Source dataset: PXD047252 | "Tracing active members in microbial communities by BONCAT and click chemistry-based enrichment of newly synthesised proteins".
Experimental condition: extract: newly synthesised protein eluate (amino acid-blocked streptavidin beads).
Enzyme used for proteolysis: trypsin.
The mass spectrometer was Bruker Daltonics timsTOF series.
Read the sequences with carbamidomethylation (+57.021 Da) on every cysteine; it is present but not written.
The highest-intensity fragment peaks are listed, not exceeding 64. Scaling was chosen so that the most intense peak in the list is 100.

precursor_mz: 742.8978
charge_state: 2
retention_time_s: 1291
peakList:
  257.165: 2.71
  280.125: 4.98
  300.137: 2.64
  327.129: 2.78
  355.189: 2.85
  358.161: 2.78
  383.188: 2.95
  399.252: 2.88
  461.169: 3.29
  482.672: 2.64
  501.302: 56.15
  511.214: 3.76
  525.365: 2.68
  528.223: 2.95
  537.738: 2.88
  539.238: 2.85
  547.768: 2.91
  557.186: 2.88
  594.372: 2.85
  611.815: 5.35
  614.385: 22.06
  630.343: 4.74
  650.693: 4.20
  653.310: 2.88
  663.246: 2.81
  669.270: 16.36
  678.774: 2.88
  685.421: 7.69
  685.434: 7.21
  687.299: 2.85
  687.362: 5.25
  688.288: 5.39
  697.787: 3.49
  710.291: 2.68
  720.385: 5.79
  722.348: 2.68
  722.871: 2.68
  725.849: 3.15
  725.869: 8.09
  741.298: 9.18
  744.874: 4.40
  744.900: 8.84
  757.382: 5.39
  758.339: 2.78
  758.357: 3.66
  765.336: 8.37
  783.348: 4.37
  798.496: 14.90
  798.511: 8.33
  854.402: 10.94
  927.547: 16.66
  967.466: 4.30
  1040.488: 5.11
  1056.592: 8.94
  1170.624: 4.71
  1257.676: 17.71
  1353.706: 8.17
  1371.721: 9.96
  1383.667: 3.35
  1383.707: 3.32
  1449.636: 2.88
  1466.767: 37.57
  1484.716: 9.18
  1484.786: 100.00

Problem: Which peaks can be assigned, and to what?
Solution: y4+ = 501.30 | y5+ = 614.39 | y6+ = 685.42 | b6+ = 687.30 | b7-NH3+ = 783.35 | y7+ = 798.51 | b8-NH3+ = 854.40 | y8+ = 927.55 | b9-NH3+ = 967.47 | y9+ = 1056.59 | y10+ = 1170.62 | y11+ = 1257.68 | y12-H2O+ = 1353.71 | y12+ = 1371.72 | prec+ = 1484.79

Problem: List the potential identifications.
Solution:
1. INSNEELALPKEK, 99%

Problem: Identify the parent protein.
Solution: S-ribosylhomocysteine lyase (luxS, Q8X902, Escherichia coli), residues 153 to 165.